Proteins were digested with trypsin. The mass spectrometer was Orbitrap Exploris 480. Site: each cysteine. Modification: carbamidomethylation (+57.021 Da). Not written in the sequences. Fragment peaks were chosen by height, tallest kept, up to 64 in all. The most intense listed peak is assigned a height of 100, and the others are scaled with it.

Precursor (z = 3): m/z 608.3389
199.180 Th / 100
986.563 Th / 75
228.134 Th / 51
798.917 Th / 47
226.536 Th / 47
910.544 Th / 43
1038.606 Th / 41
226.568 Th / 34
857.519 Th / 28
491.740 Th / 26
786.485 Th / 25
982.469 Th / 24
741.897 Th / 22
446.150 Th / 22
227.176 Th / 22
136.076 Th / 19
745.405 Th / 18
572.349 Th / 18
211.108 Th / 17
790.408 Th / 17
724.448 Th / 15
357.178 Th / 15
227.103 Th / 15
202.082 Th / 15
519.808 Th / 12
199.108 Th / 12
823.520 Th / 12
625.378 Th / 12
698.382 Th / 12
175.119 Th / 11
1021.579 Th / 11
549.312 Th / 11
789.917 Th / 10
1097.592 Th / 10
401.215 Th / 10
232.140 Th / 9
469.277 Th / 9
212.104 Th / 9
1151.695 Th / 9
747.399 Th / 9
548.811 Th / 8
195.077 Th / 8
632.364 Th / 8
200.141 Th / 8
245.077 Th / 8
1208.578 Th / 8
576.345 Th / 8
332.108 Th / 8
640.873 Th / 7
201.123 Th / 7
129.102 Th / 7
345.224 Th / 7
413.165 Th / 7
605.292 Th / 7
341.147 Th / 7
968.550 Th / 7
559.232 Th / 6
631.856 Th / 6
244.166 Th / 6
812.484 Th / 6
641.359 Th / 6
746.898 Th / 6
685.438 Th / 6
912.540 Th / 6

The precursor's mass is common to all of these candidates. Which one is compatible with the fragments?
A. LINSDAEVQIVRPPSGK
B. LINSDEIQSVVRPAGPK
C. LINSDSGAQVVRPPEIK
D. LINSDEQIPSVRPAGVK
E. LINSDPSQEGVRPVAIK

Option: B; peptide: LINSDEIQSVVRPAGPK. The b and y ion matches total 5 for A, 15 for B, 5 for C, 8 for D and 6 for E.

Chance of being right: 99%
Identified fragments:
244.166,y2
469.277,y5
625.378,y6
724.448,y7
823.520,y8
910.544,y9
1038.606,y10
519.808,y10²⁺
1151.695,y11
576.345,y11²⁺
640.873,y12²⁺
698.382,y13²⁺
741.897,y14²⁺
798.917,y15²⁺
227.176,b2
129.102,y1-H2O
1021.579,y10-NH3
631.856,y12-H2O²⁺
632.364,y12-NH3²⁺
789.917,y15-H2O²⁺
790.408,y15-NH3²⁺
982.469,b9-H2O
199.180,a2
202.082,NS internal
245.077,DE internal
332.108,SDE internal
446.150,NSDE internal
Looks chimeric with: VQEATINLIGR/2 at m/z 607.35, with y1 175.119, b2 228.134, y2 232.140, y3 345.224, b3 357.178, y5 572.349, y6 685.438, y7 786.485, y8 857.519, y9 986.563